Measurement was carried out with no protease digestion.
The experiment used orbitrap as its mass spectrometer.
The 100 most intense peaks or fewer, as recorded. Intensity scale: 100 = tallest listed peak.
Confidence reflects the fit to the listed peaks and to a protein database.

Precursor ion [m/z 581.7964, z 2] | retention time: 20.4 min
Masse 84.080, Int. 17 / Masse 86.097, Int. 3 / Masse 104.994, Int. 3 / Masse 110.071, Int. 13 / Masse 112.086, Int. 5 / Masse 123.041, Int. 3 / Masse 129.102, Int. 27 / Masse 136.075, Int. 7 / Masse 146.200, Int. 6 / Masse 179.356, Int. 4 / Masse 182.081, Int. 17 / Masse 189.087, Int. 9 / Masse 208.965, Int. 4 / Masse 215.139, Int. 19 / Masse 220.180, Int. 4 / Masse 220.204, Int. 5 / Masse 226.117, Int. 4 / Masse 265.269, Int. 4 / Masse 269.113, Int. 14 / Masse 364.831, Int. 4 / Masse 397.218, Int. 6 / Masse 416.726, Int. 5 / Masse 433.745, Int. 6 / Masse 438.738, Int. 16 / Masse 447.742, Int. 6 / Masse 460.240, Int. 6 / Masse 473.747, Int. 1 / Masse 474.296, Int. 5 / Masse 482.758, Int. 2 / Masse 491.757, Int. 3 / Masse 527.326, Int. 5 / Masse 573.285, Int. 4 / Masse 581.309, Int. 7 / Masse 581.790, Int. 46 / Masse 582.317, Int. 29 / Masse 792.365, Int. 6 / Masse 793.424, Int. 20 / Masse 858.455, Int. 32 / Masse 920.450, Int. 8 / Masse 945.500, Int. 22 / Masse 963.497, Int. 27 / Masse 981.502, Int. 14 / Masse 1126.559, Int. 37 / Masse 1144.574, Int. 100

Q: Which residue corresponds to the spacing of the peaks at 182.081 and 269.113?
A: Measured gap 87.032 versus residue mass 87.032: a match to serine (S).

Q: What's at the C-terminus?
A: Tyrosine [Y].

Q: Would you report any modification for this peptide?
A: None.

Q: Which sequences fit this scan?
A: ELKREHTSY (99%)

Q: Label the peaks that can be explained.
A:
| m/z | ion |
|---|---|
| 84.080 | imm K-NH3 |
| 86.097 | imm L/I |
| 110.071 | imm H |
| 112.086 | imm R-NH3 |
| 136.075 | imm Y |
| 182.081 | y1+ |
| 215.139 | a2+ |
| 269.113 | y2+ |
| 397.218 | b6++ |
| 438.738 | b7-H2O++ |
| 447.742 | b7++ |
| 527.326 | b4+ |
| 573.285 | parent-NH3++ |
| 792.365 | y6+ |
| 793.424 | b6+ |
| 920.450 | y7+ |
| 963.497 | b8-H2O+ |
| 981.502 | b8+ |

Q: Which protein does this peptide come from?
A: Structural maintenance of chromosomes protein 2 (SMC2, O95347), residues 828 to 836.